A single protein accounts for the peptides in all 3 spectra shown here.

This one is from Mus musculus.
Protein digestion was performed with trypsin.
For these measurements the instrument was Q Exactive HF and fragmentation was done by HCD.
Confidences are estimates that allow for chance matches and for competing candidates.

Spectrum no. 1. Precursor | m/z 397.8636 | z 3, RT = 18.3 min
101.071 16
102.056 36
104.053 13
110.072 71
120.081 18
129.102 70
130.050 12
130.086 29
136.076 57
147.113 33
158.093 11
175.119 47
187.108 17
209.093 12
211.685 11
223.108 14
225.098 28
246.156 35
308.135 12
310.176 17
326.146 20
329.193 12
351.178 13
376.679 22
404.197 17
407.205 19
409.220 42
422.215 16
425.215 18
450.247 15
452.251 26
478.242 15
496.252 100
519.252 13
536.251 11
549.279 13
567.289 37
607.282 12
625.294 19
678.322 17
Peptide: SHTVAEASYAR (confidence 0.99)
Assigned peaks: imm E at 102.056 | imm H at 110.072 | imm Y at 136.076 | y1-17 at 158.093 | y1 at 175.119 | b2 at 225.098 | y2 at 246.156 | b3-18 at 308.135 | b3 at 326.146 | b4-18 at 407.205 | y3 at 409.220 | b4 at 425.215 | b5-18 at 478.242 | b5 at 496.252 | y5-18 at 549.279 | y5 at 567.289 | b6-18 at 607.282 | b6 at 625.294 | b7-18 at 678.322

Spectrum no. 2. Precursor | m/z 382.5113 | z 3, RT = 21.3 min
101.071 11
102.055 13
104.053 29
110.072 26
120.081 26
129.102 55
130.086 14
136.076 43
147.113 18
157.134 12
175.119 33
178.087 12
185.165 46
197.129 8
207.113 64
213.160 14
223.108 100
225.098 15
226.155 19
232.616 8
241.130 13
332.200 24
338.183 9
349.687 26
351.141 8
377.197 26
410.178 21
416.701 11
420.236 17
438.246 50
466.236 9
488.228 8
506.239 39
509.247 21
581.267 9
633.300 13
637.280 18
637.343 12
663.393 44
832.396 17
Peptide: SHQGVMEAMR (confidence 0.99)
Assigned peaks: imm Q at 101.071 | imm E at 102.055 | imm M at 104.053 | imm H at 110.072 | y1 at 175.119 | b2 at 225.098 | y3 at 377.197 | b4 at 410.178 | y4-18 at 488.228 | y4 at 506.239 | b5 at 509.247 | y5 at 637.280

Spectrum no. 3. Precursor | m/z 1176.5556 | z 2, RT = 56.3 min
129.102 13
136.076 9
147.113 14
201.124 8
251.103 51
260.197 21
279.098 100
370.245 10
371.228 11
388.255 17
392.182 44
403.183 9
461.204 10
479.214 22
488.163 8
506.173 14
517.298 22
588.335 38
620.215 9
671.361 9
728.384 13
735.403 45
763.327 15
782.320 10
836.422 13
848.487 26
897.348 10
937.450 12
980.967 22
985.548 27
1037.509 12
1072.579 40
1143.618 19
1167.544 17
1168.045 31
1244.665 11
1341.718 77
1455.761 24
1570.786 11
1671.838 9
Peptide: DYLSSDTDNPTASHLFAEQLK (confidence 0.99)
Assigned peaks: y1-18 at 129.102 | imm Y at 136.076 | y1 at 147.113 | LS internal at 201.124 | a2 at 251.103 | y2 at 260.197 | b2 at 279.098 | y3-18 at 370.245 | y3-17 at 371.228 | y3 at 388.255 | b3 at 392.182 | LSSD internal at 403.183 | b4-18 at 461.204 | b4 at 479.214 | y4 at 517.298 | y5 at 588.335 | y12^2+ at 671.361 | y13^2+ at 728.384 | y6 at 735.403 | b7 at 782.320 | y15^2+ at 836.422 | y7 at 848.487 | b8 at 897.348 | y17^2+ at 937.450 | y18^2+ at 980.967 | y8 at 985.548 | y19^2+ at 1037.509 | y9 at 1072.579 | y10 at 1143.618 | precursor-18^2+ at 1167.544 | precursor-17^2+ at 1168.045 | y11 at 1244.665 | y12 at 1341.718 | y13 at 1455.761 | y14 at 1570.786 | y15 at 1671.838

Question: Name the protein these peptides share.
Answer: Unconventional myosin-Ig (Myo1g, Q5SUA5).

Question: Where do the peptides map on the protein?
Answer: SHQGVMEAMR (257-266), SHTVAEASYAR (348-358), DYLSSDTDNPTASHLFAEQLK (844-864).

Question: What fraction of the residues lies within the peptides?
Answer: The coverage comes to 42 of 1024 residues, or 4%.